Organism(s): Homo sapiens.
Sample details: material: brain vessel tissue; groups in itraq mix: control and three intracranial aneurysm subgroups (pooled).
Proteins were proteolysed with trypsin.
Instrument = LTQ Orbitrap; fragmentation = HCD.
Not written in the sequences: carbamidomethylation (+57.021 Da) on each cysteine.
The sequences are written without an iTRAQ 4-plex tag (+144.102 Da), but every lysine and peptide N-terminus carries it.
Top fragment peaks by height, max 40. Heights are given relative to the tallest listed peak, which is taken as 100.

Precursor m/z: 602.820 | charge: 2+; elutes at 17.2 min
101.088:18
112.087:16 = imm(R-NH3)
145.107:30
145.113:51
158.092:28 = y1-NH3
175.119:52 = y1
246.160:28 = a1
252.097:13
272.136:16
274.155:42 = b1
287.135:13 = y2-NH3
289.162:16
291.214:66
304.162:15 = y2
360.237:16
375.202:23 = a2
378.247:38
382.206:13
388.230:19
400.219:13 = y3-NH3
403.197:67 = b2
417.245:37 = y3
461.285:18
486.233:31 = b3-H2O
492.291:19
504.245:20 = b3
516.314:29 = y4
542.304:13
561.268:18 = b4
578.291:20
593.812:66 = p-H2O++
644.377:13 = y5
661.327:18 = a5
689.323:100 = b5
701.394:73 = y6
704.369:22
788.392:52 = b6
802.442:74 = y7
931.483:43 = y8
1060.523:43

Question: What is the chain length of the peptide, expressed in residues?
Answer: Number of residues: 9.

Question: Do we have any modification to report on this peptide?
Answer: None to report.

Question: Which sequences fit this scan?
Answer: EETGQVLER [very strong]

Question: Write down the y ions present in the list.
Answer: y1, y2, y3, y4, y5, y6, y7 and y8.

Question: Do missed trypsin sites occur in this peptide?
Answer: None.

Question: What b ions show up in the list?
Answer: b1, b2, b3, b4, b5 and b6.